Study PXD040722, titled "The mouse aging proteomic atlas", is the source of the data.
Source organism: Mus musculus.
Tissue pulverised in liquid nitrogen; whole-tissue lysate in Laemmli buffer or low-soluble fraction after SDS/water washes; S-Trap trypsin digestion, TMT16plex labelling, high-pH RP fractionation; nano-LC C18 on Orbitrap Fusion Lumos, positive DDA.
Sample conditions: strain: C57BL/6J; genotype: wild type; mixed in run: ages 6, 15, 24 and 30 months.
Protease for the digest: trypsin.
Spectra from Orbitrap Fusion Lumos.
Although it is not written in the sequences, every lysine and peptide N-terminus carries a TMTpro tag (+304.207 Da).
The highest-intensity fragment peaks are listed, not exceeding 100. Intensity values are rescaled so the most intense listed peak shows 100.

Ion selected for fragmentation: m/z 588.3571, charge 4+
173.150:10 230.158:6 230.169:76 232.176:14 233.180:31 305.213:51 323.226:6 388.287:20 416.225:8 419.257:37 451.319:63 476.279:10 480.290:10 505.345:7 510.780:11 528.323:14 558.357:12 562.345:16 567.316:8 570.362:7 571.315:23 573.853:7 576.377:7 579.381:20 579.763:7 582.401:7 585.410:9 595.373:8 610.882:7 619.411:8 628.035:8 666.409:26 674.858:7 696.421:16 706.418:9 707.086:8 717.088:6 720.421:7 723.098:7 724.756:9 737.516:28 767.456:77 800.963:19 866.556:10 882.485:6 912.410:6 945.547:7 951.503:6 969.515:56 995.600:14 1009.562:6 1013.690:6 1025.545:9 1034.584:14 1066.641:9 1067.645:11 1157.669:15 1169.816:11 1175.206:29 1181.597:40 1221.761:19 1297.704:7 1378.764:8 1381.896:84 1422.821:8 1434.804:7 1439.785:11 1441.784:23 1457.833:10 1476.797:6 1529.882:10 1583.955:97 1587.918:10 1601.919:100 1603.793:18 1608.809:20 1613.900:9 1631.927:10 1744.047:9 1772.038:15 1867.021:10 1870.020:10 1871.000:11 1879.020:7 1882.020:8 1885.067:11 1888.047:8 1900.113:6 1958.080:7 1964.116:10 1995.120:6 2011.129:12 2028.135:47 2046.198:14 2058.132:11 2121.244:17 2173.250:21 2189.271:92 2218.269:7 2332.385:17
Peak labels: 1583.955 -> b(6)+ | 1381.896 -> b(4)+ | 767.456 -> y(4)+ | 451.319 -> y(1)+ | 969.515 -> y(6)+ | 305.213 -> whole tag | 1181.597 -> y(8)+ | 737.516 -> b(1)+ | 666.409 -> y(3)+ | 579.381 -> y(2)+ | 562.345 -> b(7)+++ | 1772.038 -> b(8)+ | 1169.816 -> b(2)+ | 1613.900 -> y(9)+ | 585.410 -> b(2)++ | 1744.047 -> a(8)+ | 882.485 -> y(5)+ | 951.503 -> y(6)-H2O+
Best match: KKPDSDTSQK, confident
PTMs: only the fixed ones | Molecular formula: C78[13C]28H180N18[15N]8O31 | Monoisotopic mass: 2349.4010 Da | Explained intensity: 34% | Backbone bonds with an ion: 8 of 9